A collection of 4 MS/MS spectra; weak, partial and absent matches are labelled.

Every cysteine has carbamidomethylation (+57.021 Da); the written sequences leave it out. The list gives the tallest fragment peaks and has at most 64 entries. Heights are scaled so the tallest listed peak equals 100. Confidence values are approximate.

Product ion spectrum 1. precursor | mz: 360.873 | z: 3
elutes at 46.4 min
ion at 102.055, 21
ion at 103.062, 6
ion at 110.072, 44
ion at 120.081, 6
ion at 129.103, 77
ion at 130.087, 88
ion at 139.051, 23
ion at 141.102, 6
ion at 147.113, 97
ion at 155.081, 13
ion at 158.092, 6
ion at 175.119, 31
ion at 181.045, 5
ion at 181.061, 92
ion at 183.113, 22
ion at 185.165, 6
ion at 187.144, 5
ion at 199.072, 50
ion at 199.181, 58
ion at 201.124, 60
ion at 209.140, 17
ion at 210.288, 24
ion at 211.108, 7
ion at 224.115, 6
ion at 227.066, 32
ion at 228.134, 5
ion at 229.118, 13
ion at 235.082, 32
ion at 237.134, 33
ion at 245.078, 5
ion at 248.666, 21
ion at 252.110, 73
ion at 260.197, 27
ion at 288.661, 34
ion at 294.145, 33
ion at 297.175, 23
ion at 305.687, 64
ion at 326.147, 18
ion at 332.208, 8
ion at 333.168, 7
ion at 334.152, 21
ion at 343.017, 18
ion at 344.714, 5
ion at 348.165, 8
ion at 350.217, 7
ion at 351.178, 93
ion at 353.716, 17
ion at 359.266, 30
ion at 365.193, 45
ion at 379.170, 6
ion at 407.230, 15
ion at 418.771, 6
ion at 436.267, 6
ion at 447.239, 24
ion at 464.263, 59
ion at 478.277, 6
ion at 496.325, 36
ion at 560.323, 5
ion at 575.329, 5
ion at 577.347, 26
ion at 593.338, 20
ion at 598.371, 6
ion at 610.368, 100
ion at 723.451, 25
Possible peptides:
#1 EDLINHVIK, 99%
Intensity explained: 53% | Protein: S-adenosylmethionine synthase (metK, Q18CL7)
Fragment matches:
147.113  y1
260.197  y2
359.266  y3
496.325  y4
248.666  y4++
610.368  y5
305.687  y5++
723.451  y6
418.771  y7++
245.078  b2
129.103  y1-H2O
130.087  y1-NH3
593.338  y5-NH3
297.175  y5-NH3++
353.716  y6-NH3++
227.066  b2-H2O
102.055  a1
350.217  internal HVI
351.178  internal NHV
365.193  internal INH
464.263  internal INHV
478.277  internal LINH
110.072  imm H

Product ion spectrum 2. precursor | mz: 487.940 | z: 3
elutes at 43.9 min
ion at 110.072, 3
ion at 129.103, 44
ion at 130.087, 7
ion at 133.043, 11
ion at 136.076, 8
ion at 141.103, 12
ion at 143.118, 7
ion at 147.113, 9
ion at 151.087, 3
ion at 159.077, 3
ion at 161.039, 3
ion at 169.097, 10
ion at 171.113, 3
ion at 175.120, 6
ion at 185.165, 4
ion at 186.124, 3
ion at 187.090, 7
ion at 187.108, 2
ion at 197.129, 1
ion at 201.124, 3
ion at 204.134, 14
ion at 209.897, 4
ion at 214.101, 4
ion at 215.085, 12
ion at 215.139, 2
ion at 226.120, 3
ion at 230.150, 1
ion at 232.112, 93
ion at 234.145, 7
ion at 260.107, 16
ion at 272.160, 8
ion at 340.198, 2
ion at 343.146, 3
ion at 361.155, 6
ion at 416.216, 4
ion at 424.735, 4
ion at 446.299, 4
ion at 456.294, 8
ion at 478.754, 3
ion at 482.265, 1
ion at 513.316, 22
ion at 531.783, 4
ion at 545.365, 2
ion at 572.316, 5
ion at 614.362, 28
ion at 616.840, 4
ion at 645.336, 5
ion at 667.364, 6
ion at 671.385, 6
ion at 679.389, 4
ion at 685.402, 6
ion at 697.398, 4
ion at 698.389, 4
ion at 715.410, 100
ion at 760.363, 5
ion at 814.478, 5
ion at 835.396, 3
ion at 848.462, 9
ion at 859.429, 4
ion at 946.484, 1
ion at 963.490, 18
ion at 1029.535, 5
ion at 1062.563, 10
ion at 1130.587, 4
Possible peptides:
#1 KTGLVDYLRPDGK, 50%
#2 KTGIVDYLRPDGK, 50%
Fragment matches (top candidate):
147.113  y1
204.134  y2
416.216  y4
572.316  y5
685.402  y6
848.462  y7
424.735  y7++
963.490  y8
1062.563  y9
531.783  y9++
616.840  y11++
667.364  y12++
230.150  b2
129.103  y1-H2O
130.087  y1-NH3
186.124  y2-H2O
187.108  y2-NH3
482.265  parent-NH3+++
272.160  internal TGL
136.076  imm Y

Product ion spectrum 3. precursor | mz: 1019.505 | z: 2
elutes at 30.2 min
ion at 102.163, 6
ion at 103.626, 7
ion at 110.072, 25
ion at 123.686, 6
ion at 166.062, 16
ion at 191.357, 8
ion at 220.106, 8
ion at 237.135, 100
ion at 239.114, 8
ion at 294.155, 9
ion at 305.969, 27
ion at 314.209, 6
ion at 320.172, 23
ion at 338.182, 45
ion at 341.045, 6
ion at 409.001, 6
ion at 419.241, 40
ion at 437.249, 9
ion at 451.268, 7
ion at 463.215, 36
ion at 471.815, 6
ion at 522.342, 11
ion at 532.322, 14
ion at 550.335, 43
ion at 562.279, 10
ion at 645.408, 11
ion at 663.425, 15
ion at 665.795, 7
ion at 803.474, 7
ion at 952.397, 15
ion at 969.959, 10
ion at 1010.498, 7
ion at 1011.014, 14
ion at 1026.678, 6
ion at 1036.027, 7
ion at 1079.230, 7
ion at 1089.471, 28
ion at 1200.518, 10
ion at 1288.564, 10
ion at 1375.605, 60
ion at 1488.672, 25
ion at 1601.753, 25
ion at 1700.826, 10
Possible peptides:
#1 VHTVLISAQHCETVSNDK, 99%
Intensity explained: 81% | Protein: S-adenosylmethionine synthase (metK, Q18CL7)
Fragment matches:
463.215  y4
562.279  y5
952.397  y8
1089.471  y9
1288.564  y11
1375.605  y12
1488.672  y13
1601.753  y14
1700.826  y15
969.959  y17++
237.135  b2
338.182  b3
437.249  b4
550.335  b5
663.425  b6
1200.518  y10-NH3
320.172  b3-H2O
419.241  b4-H2O
532.322  b5-H2O
645.408  b6-H2O
803.474  b8-H2O
522.342  a5
1010.498  parent-H2O++
239.114  internal HT
314.209  internal TVL
451.268  internal HTVL
110.072  imm H

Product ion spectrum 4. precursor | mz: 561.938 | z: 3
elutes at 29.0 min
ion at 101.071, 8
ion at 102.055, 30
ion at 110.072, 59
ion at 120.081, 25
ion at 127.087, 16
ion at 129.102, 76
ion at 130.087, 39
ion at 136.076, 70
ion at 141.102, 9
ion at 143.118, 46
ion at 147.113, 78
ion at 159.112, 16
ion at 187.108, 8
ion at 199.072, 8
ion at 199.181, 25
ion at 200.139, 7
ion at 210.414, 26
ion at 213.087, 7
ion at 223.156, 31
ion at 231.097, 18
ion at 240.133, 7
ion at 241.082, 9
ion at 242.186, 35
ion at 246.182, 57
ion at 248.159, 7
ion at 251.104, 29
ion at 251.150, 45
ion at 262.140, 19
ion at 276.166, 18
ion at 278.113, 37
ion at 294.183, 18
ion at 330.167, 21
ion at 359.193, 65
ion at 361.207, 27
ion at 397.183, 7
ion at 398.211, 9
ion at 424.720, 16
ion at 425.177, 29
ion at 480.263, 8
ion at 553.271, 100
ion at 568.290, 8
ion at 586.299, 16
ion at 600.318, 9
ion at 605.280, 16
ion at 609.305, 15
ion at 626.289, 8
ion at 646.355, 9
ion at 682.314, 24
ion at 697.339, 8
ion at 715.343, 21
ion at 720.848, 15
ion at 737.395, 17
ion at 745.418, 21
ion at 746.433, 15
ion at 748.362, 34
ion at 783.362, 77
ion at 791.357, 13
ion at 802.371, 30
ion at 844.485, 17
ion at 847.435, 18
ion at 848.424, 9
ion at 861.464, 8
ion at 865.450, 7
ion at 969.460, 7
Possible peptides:
#1 HLFTSESVTEGHPDK, 99%
Intensity explained: 54% | Protein: S-adenosylmethionine synthase (metK, Q18CL7)
Fragment matches:
147.113  y1
262.140  y2
359.193  y3
553.271  y5
682.314  y6
783.362  y7
969.460  y9
251.150  b2
586.299  b5
715.343  b6
802.371  b7
129.102  y1-H2O
130.087  y1-NH3
568.290  b5-H2O
697.339  b6-H2O
223.156  a2
159.112  internal SV-CO
187.108  internal SV
213.087  internal PD
231.097  internal TE
330.167  internal VTE
425.177  internal TEGH
102.055  imm E
110.072  imm H
120.081  imm F

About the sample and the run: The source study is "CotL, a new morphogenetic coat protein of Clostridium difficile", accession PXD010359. The biological material was derived from Clostridioides difficile 630. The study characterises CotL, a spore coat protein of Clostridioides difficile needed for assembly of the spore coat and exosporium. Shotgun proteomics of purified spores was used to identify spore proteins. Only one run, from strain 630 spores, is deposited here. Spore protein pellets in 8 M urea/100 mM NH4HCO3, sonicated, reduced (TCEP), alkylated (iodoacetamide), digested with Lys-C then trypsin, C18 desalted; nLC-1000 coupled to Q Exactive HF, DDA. Sample details: strain: 630; material: spores; extract: total spore proteins, urea 8 M. Digestion: trypsin. Spectra were acquired by HCD fragmentation; the instrument was Q Exactive HF.